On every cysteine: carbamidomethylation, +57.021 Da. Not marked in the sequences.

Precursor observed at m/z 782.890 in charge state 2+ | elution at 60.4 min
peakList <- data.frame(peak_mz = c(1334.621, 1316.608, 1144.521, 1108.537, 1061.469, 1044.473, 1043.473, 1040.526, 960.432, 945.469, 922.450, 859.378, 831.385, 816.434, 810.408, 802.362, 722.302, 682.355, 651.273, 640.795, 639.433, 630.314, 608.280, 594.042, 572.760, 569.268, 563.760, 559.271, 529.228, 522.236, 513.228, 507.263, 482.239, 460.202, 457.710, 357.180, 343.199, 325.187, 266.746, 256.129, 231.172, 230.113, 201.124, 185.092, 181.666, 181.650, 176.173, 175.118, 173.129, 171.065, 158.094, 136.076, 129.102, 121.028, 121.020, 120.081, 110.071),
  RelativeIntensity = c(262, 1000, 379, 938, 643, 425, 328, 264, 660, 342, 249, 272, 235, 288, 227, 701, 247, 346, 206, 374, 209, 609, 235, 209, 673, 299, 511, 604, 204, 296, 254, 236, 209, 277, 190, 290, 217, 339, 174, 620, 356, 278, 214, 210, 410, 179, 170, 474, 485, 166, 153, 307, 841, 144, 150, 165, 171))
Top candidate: KTDDVAGDGTTTATVL (confidence 99%)
Modified residues: none; Monoisotopic mass: 1563.7628 Da; Intensity explained: 40%; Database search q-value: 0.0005; Taxon: Mycobacterium tuberculosis; Measured neutral mass: 1563.765 Da; Specificity: one end was not made by the enzyme; Order not shown by the fragments: K1-D4, G7-D8, T12-T14, V15-L16
What each peak is: b14-H2O (1316.61), b8 (802.36), b12-H2O^2 (572.76), b10 (960.43), b11 (1061.47), b6 (630.31), b5 (559.27), b11-H2O+i (1044.47), b12-H2O (1144.52), y2 (231.17), b11-H2O (1043.47), b11-H2O^2 (522.24), b4 (460.20), b9 (859.38), b14 (1334.62), a9 (831.39), b13-H2O^2 (608.28)

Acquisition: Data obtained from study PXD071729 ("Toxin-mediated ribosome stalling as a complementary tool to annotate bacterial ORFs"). Sample origin: Mycobacterium tuberculosis H37Rv. Proteins were subjected to digestion with trypsin. Instrument for these spectra: Orbitrap Eclipse.